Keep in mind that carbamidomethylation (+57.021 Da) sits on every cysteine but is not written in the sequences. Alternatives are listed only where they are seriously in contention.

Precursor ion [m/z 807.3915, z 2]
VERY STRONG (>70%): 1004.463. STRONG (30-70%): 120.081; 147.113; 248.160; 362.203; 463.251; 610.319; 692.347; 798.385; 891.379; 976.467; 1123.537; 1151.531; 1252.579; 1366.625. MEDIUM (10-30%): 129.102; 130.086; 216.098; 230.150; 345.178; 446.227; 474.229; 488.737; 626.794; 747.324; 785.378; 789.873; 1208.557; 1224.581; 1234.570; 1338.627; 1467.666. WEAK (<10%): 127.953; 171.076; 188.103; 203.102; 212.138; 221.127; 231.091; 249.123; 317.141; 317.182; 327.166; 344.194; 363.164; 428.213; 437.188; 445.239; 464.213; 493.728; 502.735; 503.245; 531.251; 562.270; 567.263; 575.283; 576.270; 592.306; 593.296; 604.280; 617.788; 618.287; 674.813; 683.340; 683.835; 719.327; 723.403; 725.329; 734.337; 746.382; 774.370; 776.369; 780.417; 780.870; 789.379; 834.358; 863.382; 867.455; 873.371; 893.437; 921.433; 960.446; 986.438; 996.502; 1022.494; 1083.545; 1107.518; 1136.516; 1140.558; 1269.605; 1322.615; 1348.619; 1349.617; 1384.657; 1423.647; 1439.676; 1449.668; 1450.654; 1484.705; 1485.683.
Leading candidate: TESRGSESGIFTNTK (confidence 0.99)
Mods: none
Monoisotopic mass: 1612.7693 Da
Backbone bonds with an ion: 12 of 14
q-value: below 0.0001
Protein match: Fibrinogen alpha chain (FGA, P02671)
Observed mass: 1612.768 Da
Peptide ends: one end was not made by the enzyme
Fragment assignments: 147.113 y1 | 248.160 y2 | 362.203 y3 | 463.251 y4 | 610.319 y5 | 723.403 y6 | 780.417 y7 | 867.455 y8 | 996.502 y9 | 1140.558 y11 | 692.347 y13++ | 474.229 b4 | 531.251 b5 | 618.287 b6 | 747.324 b7 | 834.358 b8 | 891.379 b9 | 1004.463 b10 | 502.735 b10++ | 1151.531 b11 | 576.270 b11++ | 1252.579 b12 | 626.794 b12++ | 1366.625 b13 | 1467.666 b14 | 734.337 b14++ | 129.102 y1-H2O | 130.086 y1-NH3 | 230.150 y2-H2O | 344.194 y3-H2O | 345.178 y3-NH3 | 445.239 y4-H2O | 446.227 y4-NH3 | 592.306 y5-H2O | 593.296 y5-NH3 | 562.270 y11-NH3++ | 683.340 y13-H2O++ | 683.835 y13-NH3++ | 873.371 b9-H2O | 437.188 b9-H2O++ | 493.728 b10-H2O++ | 567.263 b11-H2O++ | 1234.570 b12-H2O | 617.788 b12-H2O++ | 1348.619 b13-H2O | 674.813 b13-H2O++ | 1449.668 b14-H2O | 1450.654 b14-NH3 | 725.329 b14-H2O++ | 203.102 a2 | 719.327 a7 | 863.382 a9 | 976.467 a10 | 1123.537 a11 | 1224.581 a12 | 1338.627 a13 | 1439.676 a14 | 798.385 parent-H2O++ | 188.103 TN-CO internal | 216.098 TN internal | 221.127 FT-CO internal | 249.123 FT internal | 363.164 FTN internal | 464.213 FTNT internal | 120.081 Imm-F | 1349.617 b13-H2O isotope

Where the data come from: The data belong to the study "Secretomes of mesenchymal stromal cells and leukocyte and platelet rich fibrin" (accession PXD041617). The sample was obtained from Homo sapiens. Sample conditions: material: L-PRF conditioned medium; extract: conditioned medium, 3 kDa ultrafiltration. Protease used: trypsin. The peptide ions were fragmented by HCD; the mass spectrometer was LTQ Orbitrap Elite.